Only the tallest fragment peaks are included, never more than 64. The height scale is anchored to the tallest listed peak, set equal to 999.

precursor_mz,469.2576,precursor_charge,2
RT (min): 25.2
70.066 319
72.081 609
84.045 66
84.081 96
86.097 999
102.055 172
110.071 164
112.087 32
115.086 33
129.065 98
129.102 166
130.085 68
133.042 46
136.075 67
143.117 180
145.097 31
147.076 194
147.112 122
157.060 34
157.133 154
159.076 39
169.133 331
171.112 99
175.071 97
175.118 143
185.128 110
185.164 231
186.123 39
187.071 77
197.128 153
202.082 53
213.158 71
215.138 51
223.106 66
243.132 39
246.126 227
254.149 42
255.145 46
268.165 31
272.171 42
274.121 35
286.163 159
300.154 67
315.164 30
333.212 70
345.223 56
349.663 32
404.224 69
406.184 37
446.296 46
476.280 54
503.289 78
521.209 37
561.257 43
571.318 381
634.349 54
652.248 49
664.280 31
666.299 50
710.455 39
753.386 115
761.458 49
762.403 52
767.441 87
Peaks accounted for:
mz,ion
86.097,immonium L/I
72.081,immonium V
157.133,a2
175.118,y1
753.386,y7
185.128,b2
503.289,y5
404.224,y4
136.075,immonium Y
254.149,b3-18
112.087,immonium R-17
Peptide matches:
- LASYVTAGR | 95%
Error: -2.4 ppm
Explained intensity: 33%
Bonds covered: 4 of 8
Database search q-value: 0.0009
Protein match: DNA polymerase III subunit delta (holA, A0A0K2GJ29)
Precursor neutral mass: 936.501 Da
Order not shown by the fragments: L1-A2, S3-Y4, T6-G8

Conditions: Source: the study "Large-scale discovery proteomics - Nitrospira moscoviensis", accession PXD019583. Sample: Nitrospira moscoviensis. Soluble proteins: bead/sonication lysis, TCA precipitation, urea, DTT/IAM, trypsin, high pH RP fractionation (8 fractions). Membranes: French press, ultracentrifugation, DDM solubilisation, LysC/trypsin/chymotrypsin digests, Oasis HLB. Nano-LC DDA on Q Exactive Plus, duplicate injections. Conditions of this sample: run type: fraction series; strain: M-1; genome: NZ_CP011801.1; material: cells; medium: NOB mineral salts medium with nitrite; setting: membrane bioreactor, steady state; extract: soluble protein fraction, high pH reversed-phase fractionated; fraction: high pH fraction 3. The peptides come from proteins digested with trypsin.